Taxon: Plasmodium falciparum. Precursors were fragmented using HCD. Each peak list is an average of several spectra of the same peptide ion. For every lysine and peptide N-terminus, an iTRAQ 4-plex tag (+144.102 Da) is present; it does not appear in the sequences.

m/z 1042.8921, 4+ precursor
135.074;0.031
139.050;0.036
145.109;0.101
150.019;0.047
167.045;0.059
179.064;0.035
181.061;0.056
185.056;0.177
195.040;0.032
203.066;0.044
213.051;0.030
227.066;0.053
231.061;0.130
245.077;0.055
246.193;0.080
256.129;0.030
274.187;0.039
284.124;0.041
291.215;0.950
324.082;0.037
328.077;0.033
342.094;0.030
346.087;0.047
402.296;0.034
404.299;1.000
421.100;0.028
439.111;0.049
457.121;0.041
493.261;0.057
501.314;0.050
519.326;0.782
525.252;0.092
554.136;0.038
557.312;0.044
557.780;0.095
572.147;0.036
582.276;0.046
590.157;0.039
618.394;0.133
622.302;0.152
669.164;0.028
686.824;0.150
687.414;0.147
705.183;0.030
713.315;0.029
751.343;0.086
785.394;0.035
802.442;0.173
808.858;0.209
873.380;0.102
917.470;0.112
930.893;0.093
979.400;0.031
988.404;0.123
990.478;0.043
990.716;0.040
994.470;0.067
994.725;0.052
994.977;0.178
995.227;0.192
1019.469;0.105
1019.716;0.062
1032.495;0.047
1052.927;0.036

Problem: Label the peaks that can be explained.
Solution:
291.22,y1+
404.30,y2+
519.33,y3+
618.39,y4+
785.39,y5+
525.25,b3+
582.28,b4+
713.32,b5+
493.26,b6++
557.78,b7++
622.30,b8++
686.82,b9++
751.34,b10++
808.86,b11++
873.38,b12++
930.89,b13++
988.40,b14++
1052.93,b15++
274.19,y1-NH3+
501.31,y3-H2O+
687.41,y5-H3PO4+
802.44,y6-H3PO4+
917.47,y7-H3PO4+
1032.50,y8-H3PO4+
979.40,b14-H2O++
203.07,internal-DD-CO
227.07,internal-ED-H2O
231.06,internal-DD
245.08,internal-ED
346.09,internal-DDD
145.11,intact tag

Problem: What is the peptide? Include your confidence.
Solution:
  HNEGMKEEEEDEDDEDDDDEDDDDDDS[Phospho]VDIK (almost certain)

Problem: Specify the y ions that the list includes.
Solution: y1, y2, y3, y4 and y5.